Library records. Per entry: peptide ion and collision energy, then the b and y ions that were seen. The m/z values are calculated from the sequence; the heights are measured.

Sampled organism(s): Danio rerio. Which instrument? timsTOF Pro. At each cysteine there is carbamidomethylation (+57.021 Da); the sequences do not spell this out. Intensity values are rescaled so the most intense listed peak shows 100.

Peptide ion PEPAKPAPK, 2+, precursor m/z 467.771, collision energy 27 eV
227.103(17) b2; 244.166(3) y2
395.193(15) b4; 412.255(73) y4
523.287(23) b5; 540.350(34) y5
611.388(27) y6; 620.340(8) b6
691.377(8) b7; 708.440(100) y7
837.483(19) y8

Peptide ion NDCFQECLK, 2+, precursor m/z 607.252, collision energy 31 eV
230.077(12) b2; 260.197(16) y2
390.108(44) b3; 420.228(72) y3
537.176(18) b4; 549.270(78) y4
665.235(19) b5; 677.329(100) y5
794.277(5) b6; 824.397(37) y6
954.308(15) b7; 984.428(13) y7
1067.392(13) b8; 1099.455(6) y8

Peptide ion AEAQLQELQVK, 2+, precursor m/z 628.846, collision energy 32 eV
201.087(30) b2; 272.124(55) b3
374.240(100) y3; 400.183(62) b4
487.324(22) y4; 513.267(74) b5
616.366(48) y5; 641.325(48) b6
744.425(62) y6; 770.368(59) b7
857.509(83) y7; 883.452(10) b8
985.568(41) y8; 1056.605(59) y9
1110.579(40) b10

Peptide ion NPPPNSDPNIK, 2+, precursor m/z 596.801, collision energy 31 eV
309.156(26) b3; 374.240(34) y3
471.293(100) y4; 586.320(86) y5
607.283(26) b6; 722.310(22) b7
787.394(14) y7; 819.363(23) b8
884.447(68) y8; 933.406(11) b9
981.500(25) y9